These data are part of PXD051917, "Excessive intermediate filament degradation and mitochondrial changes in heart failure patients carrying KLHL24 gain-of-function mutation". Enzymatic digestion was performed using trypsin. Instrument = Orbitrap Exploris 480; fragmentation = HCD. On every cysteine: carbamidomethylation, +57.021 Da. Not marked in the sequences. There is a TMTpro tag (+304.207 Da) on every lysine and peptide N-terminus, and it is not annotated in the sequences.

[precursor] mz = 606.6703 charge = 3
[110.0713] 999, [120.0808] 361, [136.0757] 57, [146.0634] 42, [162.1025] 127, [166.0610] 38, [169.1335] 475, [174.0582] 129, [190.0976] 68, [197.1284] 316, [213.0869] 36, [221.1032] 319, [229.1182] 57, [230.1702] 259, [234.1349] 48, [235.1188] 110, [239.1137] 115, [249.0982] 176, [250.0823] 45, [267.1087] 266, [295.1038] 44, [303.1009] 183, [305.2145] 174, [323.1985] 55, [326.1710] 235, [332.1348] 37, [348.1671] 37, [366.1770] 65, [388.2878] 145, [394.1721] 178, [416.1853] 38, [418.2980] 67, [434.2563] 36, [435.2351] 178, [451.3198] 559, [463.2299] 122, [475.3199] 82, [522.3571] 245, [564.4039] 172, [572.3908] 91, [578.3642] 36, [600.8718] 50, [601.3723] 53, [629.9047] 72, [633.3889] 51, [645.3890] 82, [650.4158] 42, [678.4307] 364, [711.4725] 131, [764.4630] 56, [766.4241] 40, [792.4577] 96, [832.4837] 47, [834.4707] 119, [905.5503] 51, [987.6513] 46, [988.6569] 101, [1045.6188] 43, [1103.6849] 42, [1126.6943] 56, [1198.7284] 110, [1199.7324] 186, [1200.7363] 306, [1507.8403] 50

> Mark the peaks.
451.3198 is y1 | 522.3571 is y2 | 766.4241 is y4 | 418.2980 is b1 | 475.3199 is b2 | 834.4707 is b5 | 633.3889 is y3-H2O | 578.3642 is a3 | 120.0808 is immonium F | 305.2145 is tag ion

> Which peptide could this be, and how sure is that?
LGMIDAFDEAK, 99%